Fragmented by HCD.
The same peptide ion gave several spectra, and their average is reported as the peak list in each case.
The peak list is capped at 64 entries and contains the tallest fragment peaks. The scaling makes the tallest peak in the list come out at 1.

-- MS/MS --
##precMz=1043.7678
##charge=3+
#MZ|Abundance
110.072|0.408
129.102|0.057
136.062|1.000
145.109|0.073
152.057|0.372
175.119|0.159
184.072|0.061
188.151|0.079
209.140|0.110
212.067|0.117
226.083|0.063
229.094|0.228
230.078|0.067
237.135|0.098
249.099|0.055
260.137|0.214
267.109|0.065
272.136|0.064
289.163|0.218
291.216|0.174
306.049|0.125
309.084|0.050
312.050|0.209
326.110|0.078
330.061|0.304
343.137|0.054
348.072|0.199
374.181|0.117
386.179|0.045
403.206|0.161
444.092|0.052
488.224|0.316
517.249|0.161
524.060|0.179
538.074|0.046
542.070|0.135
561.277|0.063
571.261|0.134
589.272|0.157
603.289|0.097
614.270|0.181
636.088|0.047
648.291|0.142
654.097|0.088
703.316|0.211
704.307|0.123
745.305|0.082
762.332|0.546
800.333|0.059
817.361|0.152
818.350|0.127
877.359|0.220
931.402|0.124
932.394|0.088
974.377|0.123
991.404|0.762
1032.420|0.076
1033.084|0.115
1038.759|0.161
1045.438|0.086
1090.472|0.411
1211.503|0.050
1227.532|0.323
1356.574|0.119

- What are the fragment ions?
  y1 +R = 175.119 | y2 +N = 289.163 | y3 +N = 403.206 | y4 +N = 517.249 | y5 +M = 648.291 | y6 +N = 762.332 | y7 +D = 877.359 | y8 +N = 991.404 | y9 +V = 1090.472 | y10 +H = 1227.532 | y10(2+) = 614.270 | y11 +E = 1356.574 | b1 +(itraq4)-D = 260.137 | b2 +N = 374.181 | b3 +N = 488.224 | b4 +T = 589.272 | b5 +N = 703.316 | b6 +N = 817.361 | b7 +N = 931.402 | b8 +N = 1045.438 | y2-NH3 = 272.136 | y3-NH3 = 386.179 | y6-NH3 = 745.305 | y8-NH3 = 974.377 | b4-H2O = 571.261 | b6-NH3 = 800.333 | a4 = 561.277 | int. HV-CO = 209.140 | int. NN = 229.094 | int. ND = 230.078 | int. HV = 237.135 | int. EH-H2O = 249.099 | int. EH = 267.109 | int. NNN = 343.137 | immonium H = 110.072 | whole tag = 145.109 | b6 isotope = 818.350 | b7 isotope = 932.394

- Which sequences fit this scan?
  (itraq4)-DNNTNNNNNNSNNNAEHVNDNMNNNR
P(correct): 99%
Other contenders: none found

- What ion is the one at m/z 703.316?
  The ion b5 accounts for m/z 703.316: the first 5 residues (DNNTN), charge 1+.

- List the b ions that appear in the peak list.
  b1, b2, b3, b4, b5, b6, b7 and b8.

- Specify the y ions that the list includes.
  y1, y2, y3, y4, y5, y6, y7, y8, y9, y10 and y11.